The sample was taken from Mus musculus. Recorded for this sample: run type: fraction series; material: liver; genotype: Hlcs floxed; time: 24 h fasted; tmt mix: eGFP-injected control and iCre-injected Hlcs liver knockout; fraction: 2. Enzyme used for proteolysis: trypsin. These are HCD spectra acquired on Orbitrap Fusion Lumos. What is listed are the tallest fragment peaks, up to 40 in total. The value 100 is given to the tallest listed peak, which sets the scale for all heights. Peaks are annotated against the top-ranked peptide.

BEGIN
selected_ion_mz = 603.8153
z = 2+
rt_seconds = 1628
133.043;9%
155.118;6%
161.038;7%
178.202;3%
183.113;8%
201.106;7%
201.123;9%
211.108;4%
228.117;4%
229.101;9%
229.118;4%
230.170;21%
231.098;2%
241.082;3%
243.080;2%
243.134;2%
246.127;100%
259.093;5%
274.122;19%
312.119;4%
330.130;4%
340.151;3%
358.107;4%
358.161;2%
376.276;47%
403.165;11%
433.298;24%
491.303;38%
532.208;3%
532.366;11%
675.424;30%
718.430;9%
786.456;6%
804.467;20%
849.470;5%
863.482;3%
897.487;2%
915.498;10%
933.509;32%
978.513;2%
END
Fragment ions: y(1) +K[TMT6plex] (376.276) | y(6) (978.513) | b(2) +[Acetyl]-SV (229.118) | b(2)-H2O (211.108) | a(2) (201.123) | whole tag (230.170)
Peptide call: [Acetyl]-SVNMDELK[TMT6plex]
Certainty: 90%
Formula: C48[13C]4H88N11[15N]O18S
Calculated monoisotopic mass: 1205.6165 Da
Mass error: -0.4 ppm
Intensity explained: 18%
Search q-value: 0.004
Neutral mass: 1205.616 Da